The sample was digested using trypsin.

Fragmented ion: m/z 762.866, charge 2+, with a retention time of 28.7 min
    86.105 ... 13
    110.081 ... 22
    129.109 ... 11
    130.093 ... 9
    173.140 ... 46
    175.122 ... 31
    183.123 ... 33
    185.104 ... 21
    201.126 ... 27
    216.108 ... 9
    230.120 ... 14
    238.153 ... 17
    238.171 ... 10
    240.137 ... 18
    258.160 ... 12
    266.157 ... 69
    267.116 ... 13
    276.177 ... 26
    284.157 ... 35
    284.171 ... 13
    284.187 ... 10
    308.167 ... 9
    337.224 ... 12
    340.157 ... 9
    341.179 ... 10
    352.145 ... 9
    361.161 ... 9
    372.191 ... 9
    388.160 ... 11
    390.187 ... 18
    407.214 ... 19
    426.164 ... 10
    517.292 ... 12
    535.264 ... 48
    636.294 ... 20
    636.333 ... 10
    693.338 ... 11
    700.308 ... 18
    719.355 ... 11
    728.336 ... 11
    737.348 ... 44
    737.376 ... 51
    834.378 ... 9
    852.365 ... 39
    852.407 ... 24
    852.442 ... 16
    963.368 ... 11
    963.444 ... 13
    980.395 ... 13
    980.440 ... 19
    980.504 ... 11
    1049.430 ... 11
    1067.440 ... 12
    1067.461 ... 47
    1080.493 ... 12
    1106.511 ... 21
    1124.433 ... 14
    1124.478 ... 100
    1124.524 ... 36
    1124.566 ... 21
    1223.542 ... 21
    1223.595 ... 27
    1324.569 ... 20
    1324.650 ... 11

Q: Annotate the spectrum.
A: y1 at 175.12 | y3 at 407.21 | y5 at 535.26 | y7 at 737.35 | y9 at 980.44 | y10 at 1067.46 | y11 at 1124.48 | b2 at 201.13 | y2-18 at 258.16 | y3-17 at 390.19 | y7-18 at 719.36 | y8-18 at 834.38 | y11-18 at 1106.51 | b3-18 at 284.16

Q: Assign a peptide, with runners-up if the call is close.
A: VTTVGSQDTTGAMTR (prob. 0.99)

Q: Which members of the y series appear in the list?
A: y1, y3, y5, y7, y9, y10 and y11.